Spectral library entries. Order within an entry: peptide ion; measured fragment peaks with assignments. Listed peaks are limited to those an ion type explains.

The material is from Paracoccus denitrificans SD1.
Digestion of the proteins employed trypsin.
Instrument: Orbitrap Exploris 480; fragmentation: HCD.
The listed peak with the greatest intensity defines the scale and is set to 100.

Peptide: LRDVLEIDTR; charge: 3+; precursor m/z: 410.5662
(86.0970,100) "imm(L/I)"
(276.1664,69) "y2"
(484.2877,43) "b4"
(391.1934,33) "y3"
(597.3717,25) "b5"
(726.4141,22) "b6"
(504.2778,22) "y4"
(102.0554,21) "imm(E)"
(633.3194,20) "y5"
(385.2189,18) "b3"
(175.1189,12) "y1"
(456.2922,11) "a4"
(615.3087,9) "y5-H2O"
(569.3765,8) "a5"
(215.1383,5) "int. LE-CO"
(698.4181,5) "a6"
(252.6423,4) "y4++"
(229.1185,3) "int. ID"
(259.1401,3) "y2-NH3"
(201.1219,3) "int. ID-CO"
(374.1655,2) "y3-NH3"
(243.1332,2) "int. LE"
(225.1232,2) "int. LE-H2O"
(373.1819,2) "y3-H2O"
(158.0922,2) "y1-NH3"
(253.1662,2) "b2-NH3"
(270.1917,1) "b2"
(193.1132,1) "b3++"
Assignment confidence: 0.99

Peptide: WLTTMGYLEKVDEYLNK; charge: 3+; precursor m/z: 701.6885
(272.1754,100) "a2"
(159.0916,67) "imm(W)"
(902.4473,55) "y15++"
(261.1559,35) "y2"
(221.0923,24) "int. GY"
(801.3954,19) "y13++"
(781.3714,18) "y6"
(300.1699,17) "b2"
(851.9196,17) "y14++"
(147.1128,17) "y1"
(880.4431,17) "y7"
(1250.6708,16) "y10"
(1137.5808,16) "y9"
(1008.5290,15) "y8"
(1470.7563,15) "y12"
(735.8738,14) "y12++"
(958.9882,13) "y16++"
(244.1296,13) "y2-NH3"
(374.2402,11) "y3"
(537.3022,11) "y4"
(185.0922,10) "int. TT-H2O"
(666.3405,10) "y5"
(893.4428,9) "y15-H2O++"
(203.1032,8) "int. TT"
(401.2186,7) "b3"
(520.2762,6) "y4-NH3"
(357.2122,4) "y3-NH3"
(197.1291,4) "int. LT-H2O"
(707.3577,4) "y11++"
(991.5069,4) "y8-NH3"
(215.1398,3) "int. LT"
(193.0977,3) "int. GY-CO"
(1120.5615,3) "y9-NH3"
(1413.7332,3) "y11"
(862.4269,3) "y7-H2O"
Assignment confidence: 0.99

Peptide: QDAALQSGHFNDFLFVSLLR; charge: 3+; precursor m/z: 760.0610
(734.4562,100) "y6"
(488.3184,59) "y4"
(587.3887,53) "y5"
(881.9557,47) "y15-NH3++"
(369.1409,43) "b4-NH3"
(1223.6772,42) "y10"
(298.1028,40) "b3-NH3"
(754.0545,40) "precursor-H2O+++"
(947.5054,40) "y16++ isotope"
(175.1191,37) "y1"
(890.4588,36) "y15++"
(1018.5436,35) "y18++ isotope"
(847.5444,35) "y7"
(1370.7484,32) "y11"
(633.7789,29) "b12-H2O++"
(947.0015,28) "y16++"
(244.0906,24) "b2"
(994.6066,23) "y8"
(982.5317,23) "y17++"
(881.4590,22) "y15-H2O++"
(315.1301,21) "b3"
(1267.5413,21) "b12-NH3"
(1018.0510,21) "y18++"
(826.4352,19) "y14++"
(707.8085,17) "b13-NH3++"
(1109.6331,16) "y9"
(226.0823,16) "b2-H2O"
(288.2034,16) "y2"
(401.2890,16) "y3"
(1414.5994,15) "b13-NH3"
(445.7065,14) "b9-H2O++"
(707.3121,13) "b13-H2O++"
(1075.5588,13) "y19++"
(939.4583,13) "b17++"
(482.2306,12) "b5-NH3"
(368.1566,11) "b4-H2O"
(157.1339,11) "int. AL-CO"
(216.0981,11) "a2"
(227.0662,10) "b2-NH3"
(242.1501,10) "int. LQ"
(201.1239,9) "int. SL"
(258.1086,9) "int. DAA"
(297.1197,9) "b3-H2O"
(185.1287,9) "int. AL"
(519.2467,9) "b10-H2O++"
(782.9103,9) "y13++"
(1052.5386,9) "b19++"
(386.1674,9) "b4"
(753.3464,9) "b8-H2O"
(609.3008,8) "b6-H2O"
Assignment confidence: 0.99

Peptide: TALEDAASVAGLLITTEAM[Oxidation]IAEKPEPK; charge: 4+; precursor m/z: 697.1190
(730.8682,100) "y13++"
(787.4094,86) "y14++"
(244.1654,50) "y2"
(680.3456,44) "y12++"
(843.9534,42) "y15++"
(798.4364,41) "y7"
(929.0059,37) "y17++"
(741.3415,36) "b8-H2O"
(470.2606,33) "y4"
(598.3547,30) "y5"
(964.5204,29) "y18++"
(698.8691,29) "y13-CH4SO++"
(911.5244,29) "y8"
(986.4839,27) "b11"
(759.3513,22) "b8"
(199.1805,21) "int. LL-CO"
(1460.7352,21) "y13"
(840.4111,21) "b9-H2O"
(968.4656,18) "b11-H2O"
(755.4098,18) "y14-CH4SO++"
(227.1753,18) "int. LL"
(1129.5931,18) "y10"
(284.1970,18) "int. GLL"
(1058.5604,17) "y9"
(629.8218,16) "y11++"
(672.3203,15) "b7"
(355.2341,14) "int. AGLL"
(242.1498,14) "int. AGL"
(727.4066,14) "y6"
(601.2845,13) "b6"
(565.3000,12) "y10++"
(900.4946,12) "y16++"
(286.1765,11) "b3"
(215.1389,11) "int. IT"
(1359.6798,10) "y12"
(1081.5477,10) "b12-H2O"
(858.4247,10) "b9"
(358.1615,9) "int. LED"
(1099.5573,8) "b12"
(654.3104,8) "b7-H2O"
(1396.7417,8) "y13-CH4SO"
(1194.6339,8) "b13-H2O"
(583.2725,8) "b6-H2O"
(1259.6393,8) "y11 isotope"
(648.3436,8) "y12-CH4SO++"
(778.4061,7) "y14-H2O++"
(243.1337,7) "y6+++"
(1258.6465,7) "y11"
(897.0044,7) "y17-CH4SO++"
(231.0968,4) "int. TE"
(355.1963,4) "y3-H2O"
(415.2161,4) "b4"
(721.8565,4) "y13-H2O++"
(1295.6873,4) "y12-CH4SO"
(203.1020,4) "int. TT"
(811.9584,4) "y15-CH4SO++"
(429.1986,4) "int. ALED"
(621.3146,4) "y11-NH3++"
(512.2366,4) "b5-H2O"
(328.2241,4) "int. LIT"
(403.1835,4) "int. TTEA"
(302.1343,3) "int. TEA"
(994.5588,3) "y9-CH4SO"
(932.5237,3) "y18-CH4SO++"
(529.7782,3) "y9++"
(245.0756,3) "int. ED"
Assignment confidence: 0.99